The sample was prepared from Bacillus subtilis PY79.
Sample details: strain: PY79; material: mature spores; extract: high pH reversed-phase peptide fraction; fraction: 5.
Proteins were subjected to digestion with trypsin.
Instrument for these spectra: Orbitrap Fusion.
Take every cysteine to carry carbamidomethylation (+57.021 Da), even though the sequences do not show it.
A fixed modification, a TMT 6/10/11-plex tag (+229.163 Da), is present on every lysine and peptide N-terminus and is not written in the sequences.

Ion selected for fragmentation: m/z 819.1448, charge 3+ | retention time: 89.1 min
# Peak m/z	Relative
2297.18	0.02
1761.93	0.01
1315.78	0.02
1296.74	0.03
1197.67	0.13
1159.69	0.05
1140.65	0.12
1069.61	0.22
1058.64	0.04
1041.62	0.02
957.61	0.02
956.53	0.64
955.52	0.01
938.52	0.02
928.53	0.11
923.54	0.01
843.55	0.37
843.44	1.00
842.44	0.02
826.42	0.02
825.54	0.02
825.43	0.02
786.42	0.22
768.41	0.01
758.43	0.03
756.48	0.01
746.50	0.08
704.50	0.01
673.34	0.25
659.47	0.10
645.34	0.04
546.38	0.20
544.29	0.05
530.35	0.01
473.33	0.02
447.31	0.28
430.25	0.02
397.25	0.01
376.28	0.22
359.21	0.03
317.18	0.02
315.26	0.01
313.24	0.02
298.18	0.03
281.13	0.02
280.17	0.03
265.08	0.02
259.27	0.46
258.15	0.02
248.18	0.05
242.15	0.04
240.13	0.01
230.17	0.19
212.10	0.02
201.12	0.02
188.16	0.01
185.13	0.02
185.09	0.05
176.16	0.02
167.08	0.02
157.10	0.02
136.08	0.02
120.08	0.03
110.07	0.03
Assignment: EANELGILAGVTTNPSLVAK
Confidence: secure
PTMs: only the fixed ones
Elemental formula: C103[13C]8H189N25[15N]2O34
Monoisotopic mass: 2454.4099 Da
Precursor error: +1.1 ppm
Matched intensity: 85%
Bond coverage: 18 of 19
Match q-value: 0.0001
Observed mass: 2454.413 Da
Residues the ladder does not order: T13-N14
Fragment assignments:
157.10	int(GV)
167.08	int(PS-18)
185.09	int(PS)
185.13	int(LA)
201.12	int(VT)
212.10	int(NP)
230.17	cleaved tag
240.13	int(GVT-18)
242.15	int(LAG)
258.15	int(GVT)
280.17	int(PSL-18)
298.18	int(PSL)
359.21	b1
376.28	y1
397.25	int(PSLV)
430.25	b2
447.31	y2
544.29	b3
546.38	y3
645.34	a4
659.47	y4
673.34	b4
746.50	y5
758.43	a5
768.41	b5-18
786.42	b5
825.43	b6-18
825.54	y6-18
826.42	b6-17
843.44	b6
843.55	y6
928.53	a7
938.52	b7-18
956.53	b7
1041.62	y8-17
1058.64	y8
1069.61	b8
1140.65	b9
1159.69	y9
1197.67	b10
1296.74	b11
1315.78	y11